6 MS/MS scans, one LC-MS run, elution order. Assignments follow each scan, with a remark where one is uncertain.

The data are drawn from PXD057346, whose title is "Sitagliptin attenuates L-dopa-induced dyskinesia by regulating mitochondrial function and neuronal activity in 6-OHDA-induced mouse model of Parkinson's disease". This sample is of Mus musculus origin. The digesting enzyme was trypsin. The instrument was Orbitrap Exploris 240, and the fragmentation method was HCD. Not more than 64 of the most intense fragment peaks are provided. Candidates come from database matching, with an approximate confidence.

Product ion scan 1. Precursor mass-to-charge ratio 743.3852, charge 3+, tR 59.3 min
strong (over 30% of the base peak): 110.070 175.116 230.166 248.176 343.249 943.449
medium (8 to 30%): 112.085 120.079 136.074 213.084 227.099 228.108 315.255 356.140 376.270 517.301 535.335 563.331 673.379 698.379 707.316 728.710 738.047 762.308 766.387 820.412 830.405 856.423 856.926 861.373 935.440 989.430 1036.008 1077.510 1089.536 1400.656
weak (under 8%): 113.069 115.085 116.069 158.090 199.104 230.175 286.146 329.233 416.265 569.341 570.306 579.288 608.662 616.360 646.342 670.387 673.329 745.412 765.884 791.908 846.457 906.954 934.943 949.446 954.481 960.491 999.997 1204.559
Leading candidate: [TMT6plex]-LPEELGRDQ[Deamidated]NTVETLQR
Confidence in the match: favoured
Also possible: [TMT6plex]-LPEELGRDQN[Deamidated]TVETLQR [outside chance]
What each peak is (first sequence):
112.085  immonium R-NH3
158.090  y1-NH3
175.116  y1
230.166  intact tag
286.146  y2-NH3
315.255  a1
343.249  b1
356.140  PEE internal
517.301  y4
569.341  b3
570.306  b8^2
646.342  y5
670.387  a4
698.379  b4
745.412  y6
765.884  y13^2
791.908  b12^2
830.405  y14^2
846.457  y7
856.423  b13^2
856.926  b13^2 M+1
906.954  b14^2
934.943  y16-NH3^2
935.440  y16-NH3^2 M+1
943.449  y16^2
954.481  b15-H2O^2
960.491  y8
1089.536  y9
1204.559  y10
1400.656  y12-NH3

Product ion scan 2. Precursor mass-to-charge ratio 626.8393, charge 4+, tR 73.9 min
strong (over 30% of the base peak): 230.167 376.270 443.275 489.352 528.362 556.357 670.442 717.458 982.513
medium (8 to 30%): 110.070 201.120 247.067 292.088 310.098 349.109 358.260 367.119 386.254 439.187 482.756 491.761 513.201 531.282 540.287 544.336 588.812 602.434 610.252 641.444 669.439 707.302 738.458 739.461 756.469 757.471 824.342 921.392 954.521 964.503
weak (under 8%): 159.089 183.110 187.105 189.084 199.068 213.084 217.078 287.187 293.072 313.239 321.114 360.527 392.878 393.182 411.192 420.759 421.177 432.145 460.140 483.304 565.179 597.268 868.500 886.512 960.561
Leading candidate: ETAHWK[TMT6plex]PPPWNDVDILK[TMT6plex]
Confidence in the match: secure
Also possible: none in contention
PTMs: a TMT 6/10/11-plex tag on K6 and a TMT 6/10/11-plex tag on K17
Theoretical neutral mass: 2503.3629 Da
Matched intensity: 49%
Residues the ladder does not order: E1-H4, W5-K6, P9-V13
What each peak is:
110.070  immonium H
159.089  immonium W
213.084  b2-H2O
230.167  intact tag
358.260  y1-H2O
360.527  b7^3
376.270  y1
392.878  b8^3
411.192  a4
421.177  b4-H2O
439.187  b4
482.756  b6-H2O^2
489.352  y2
491.761  b6^2
513.201  PWND internal
531.282  b7-H2O^2
540.287  b7^2
588.812  b8^2
602.434  y3
610.252  PPWND internal
707.302  PPPWND internal
717.458  y4
954.521  a6
964.503  b6-H2O
982.513  b6

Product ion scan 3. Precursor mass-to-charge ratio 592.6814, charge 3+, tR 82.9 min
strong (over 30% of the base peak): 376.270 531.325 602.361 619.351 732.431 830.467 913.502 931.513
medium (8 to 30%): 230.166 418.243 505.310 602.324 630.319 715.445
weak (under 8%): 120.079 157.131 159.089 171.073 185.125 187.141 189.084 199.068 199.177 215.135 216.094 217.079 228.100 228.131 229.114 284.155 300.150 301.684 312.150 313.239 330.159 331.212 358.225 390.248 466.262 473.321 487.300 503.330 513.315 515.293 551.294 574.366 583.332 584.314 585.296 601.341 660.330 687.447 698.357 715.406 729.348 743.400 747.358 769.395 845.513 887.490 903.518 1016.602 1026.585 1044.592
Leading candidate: [TMT6plex]-TSIAIDTIINQ[Deamidated]K[TMT6plex]
Confidence in the match: secure
Also possible: none in contention
PTMs: a TMT 6/10/11-plex tag on the N-terminus, deamidation on Q11 and a TMT 6/10/11-plex tag on K12
Theoretical neutral mass: 1775.0446 Da
Matched intensity: 88%
Residues the ladder does not order: none
What each peak is:
157.131  IA-CO internal
185.125  IA internal
187.141  TI-CO internal
189.084  DT-CO internal
199.068  DT-H2O internal
215.135  TI internal
217.079  DT internal
228.131  IN internal
229.114  ID internal
230.166  intact tag
300.150  AID internal
312.150  IDT-H2O internal
330.159  IDT internal
331.212  b1
376.270  y1
390.248  a2
418.243  b2
487.300  y2-H2O
503.330  a3
505.310  y2
513.315  b3-H2O
531.325  b3
574.366  a4
601.341  y3-H2O
602.324  y3-NH3
602.361  b4
619.351  y3
687.447  a5
715.406  y4-NH3
715.445  b5
732.431  y4
830.467  b6
845.513  y5
903.518  a7
913.502  b7-H2O
931.513  b7
1016.602  a8
1026.585  b8-H2O
1044.592  b8

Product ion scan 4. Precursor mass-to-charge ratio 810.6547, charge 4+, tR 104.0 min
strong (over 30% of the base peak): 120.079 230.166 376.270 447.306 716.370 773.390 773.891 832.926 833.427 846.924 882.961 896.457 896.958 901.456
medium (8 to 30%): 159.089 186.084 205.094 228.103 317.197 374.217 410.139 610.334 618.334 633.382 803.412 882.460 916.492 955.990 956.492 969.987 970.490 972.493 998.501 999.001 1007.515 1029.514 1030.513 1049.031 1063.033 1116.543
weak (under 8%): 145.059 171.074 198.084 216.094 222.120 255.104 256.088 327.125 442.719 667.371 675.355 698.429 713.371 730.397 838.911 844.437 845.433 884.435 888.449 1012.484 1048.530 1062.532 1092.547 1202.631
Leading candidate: [TMT6plex]-SGPFGQIFRPDNFVFGQSGAGNN[Ammonia-loss]WAK[TMT6plex]
Confidence in the match: favoured
Also possible: [TMT6plex]-SGPFGQIFRPDNFVFGQSGAGN[Ammonia-loss]NWAK[TMT6plex] [outside chance]
What each peak is (first sequence):
120.079  immonium F
145.059  SG internal
159.089  immonium W
186.084  GQ internal
198.084  QS-H2O internal
205.094  FG internal
216.094  QS internal
230.166  intact tag
317.197  b1
327.125  PDN internal
374.217  b2
376.270  y1
442.719  y6-NH3^2
447.306  y2
610.334  b9^2
618.334  b4
633.382  y3
675.355  b5
713.371  y4-NH3
716.370  b11^2
730.397  y4
773.390  b12^2
773.891  b12^2 M+1
803.412  b6
838.911  y14-H2O^2
844.437  y5
846.924  b13^2
884.435  y6-NH3
896.457  b14^2
896.958  b14^2 M+1
901.456  y6
916.492  b7
969.987  b15^2
970.490  b15^2 M+1
972.493  y7
998.501  b16^2
999.001  b16^2 M+1
1012.484  y8-NH3
1029.514  y8
1062.532  b17^2
1063.033  b17^2 M+1
1116.543  y9
1202.631  b9-NH3

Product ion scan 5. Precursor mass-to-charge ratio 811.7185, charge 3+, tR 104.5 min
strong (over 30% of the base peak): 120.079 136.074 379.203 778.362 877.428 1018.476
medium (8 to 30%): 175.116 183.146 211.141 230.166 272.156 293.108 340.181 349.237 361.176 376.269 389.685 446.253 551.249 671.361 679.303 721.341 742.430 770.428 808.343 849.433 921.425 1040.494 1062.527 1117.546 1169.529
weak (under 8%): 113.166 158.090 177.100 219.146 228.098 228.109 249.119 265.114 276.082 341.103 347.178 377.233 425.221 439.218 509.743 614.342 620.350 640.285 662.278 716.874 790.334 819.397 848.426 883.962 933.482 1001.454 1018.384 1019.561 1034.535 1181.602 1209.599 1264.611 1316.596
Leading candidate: [TMT6plex]-FC[Carbamidomethyl]P[Oxidation]AGVYEFVPLEQGDGFR
Confidence in the match: favoured
Also possible: none in contention
What each peak is:
120.079  immonium F
136.074  immonium Y
158.090  y1-NH3
175.116  y1
183.146  PL-CO internal
211.141  PL internal
230.166  intact tag
265.114  YE-CO internal
293.108  YE internal
340.181  PLE internal
349.237  a1
377.233  b1
379.203  y3
509.743  y9^2
551.249  y5
640.285  PLEQGD internal
662.278  y6-NH3
679.303  y6
721.341  b4
778.362  b5
790.334  y7-H2O
808.343  y7
849.433  a6
877.428  b6
921.425  y8
1001.454  y9-NH3
1018.476  y9
1040.494  b7
1117.546  y10
1169.529  b8
1264.611  y11
1316.596  b9

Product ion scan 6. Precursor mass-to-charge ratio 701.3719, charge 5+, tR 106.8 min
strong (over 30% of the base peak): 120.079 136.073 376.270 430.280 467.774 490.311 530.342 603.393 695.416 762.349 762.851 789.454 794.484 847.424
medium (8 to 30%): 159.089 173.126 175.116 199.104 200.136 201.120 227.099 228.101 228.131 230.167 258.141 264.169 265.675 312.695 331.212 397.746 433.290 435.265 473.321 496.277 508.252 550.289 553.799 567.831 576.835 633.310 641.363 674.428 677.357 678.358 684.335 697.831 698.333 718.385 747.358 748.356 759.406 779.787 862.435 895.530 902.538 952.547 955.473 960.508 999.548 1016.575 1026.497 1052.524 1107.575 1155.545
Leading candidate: [TMT6plex]-TVPPAVTGVTFLSGGQSEEEASINLN[Deamidated]AINK[TMT6plex]
Confidence in the match: probable
Also possible: none in contention
PTMs: a TMT 6/10/11-plex tag on the N-terminus, deamidation on N26 and a TMT 6/10/11-plex tag on K30
Theoretical neutral mass: 3501.8608 Da
Matched intensity: 40%
Residues the ladder does not order: P3-A5, V9-I23
What each peak is:
120.079  immonium F
230.167  intact tag
258.141  VTG internal
331.212  b1
376.270  y1
430.280  b2
490.311  y2
603.393  y3
674.428  y4
695.416  b5
789.454  y5
794.484  b6
895.530  b7
902.538  y6
952.547  b8
999.548  y7-NH3
1016.575  y7